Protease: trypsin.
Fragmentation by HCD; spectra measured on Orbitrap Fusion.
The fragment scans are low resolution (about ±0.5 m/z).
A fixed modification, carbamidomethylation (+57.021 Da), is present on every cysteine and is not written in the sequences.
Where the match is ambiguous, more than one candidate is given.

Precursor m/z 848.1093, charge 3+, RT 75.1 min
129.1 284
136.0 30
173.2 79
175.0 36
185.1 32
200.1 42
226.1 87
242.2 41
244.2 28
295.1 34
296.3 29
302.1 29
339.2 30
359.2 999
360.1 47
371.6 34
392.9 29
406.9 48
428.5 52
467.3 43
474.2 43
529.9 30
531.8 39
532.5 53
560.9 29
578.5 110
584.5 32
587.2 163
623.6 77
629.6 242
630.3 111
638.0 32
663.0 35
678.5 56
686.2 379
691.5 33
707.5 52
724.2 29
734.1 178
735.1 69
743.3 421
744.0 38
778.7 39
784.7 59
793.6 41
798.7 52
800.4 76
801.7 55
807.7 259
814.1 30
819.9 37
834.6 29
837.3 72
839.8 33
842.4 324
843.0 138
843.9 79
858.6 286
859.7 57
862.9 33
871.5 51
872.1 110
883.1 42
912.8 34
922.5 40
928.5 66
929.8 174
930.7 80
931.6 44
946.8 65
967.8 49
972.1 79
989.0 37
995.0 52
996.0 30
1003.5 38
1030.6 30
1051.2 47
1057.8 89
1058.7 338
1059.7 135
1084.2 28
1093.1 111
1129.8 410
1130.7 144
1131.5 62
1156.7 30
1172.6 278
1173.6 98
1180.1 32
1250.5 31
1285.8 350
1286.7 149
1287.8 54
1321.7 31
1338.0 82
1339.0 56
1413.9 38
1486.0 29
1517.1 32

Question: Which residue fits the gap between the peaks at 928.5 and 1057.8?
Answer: It works out to 129.3, which fits glutamate (E) (residue mass 129.0).

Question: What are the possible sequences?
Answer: SLNERAEAGEDLKAEAGTLLDLAR
Chance of being right: 0.99

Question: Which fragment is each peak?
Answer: y3 at 359.2, y8 at 858.6, y9 at 929.8, y10 at 1058.7, y11 at 1129.8, y12^2 at 629.6, y13^2 at 686.2, y14 at 1486.0, b7 at 800.4, b9 at 928.5, b10 at 1057.8, b11 at 1172.6, b12 at 1285.8, b13 at 1413.9, b13^2 at 707.5, b15^2 at 807.7, b16^2 at 843.0, b14-H2O^2 at 734.1, a2 at 173.2, b11^2 or y5 at 587.2, b14^2 or y14^2 at 743.3, precursor-H2O^3 at 842.4, y3 M+1 at 360.1, y8 M+1 at 859.7, y9 M+1 at 930.7, y10 M+1 at 1059.7, y11 M+1 at 1130.7, b11 M+1 at 1173.6, b12 M+1 at 1286.7

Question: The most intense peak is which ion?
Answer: Peak at m/z 359.2, assigned y3: the last 3 residues (LAR), charge 1+.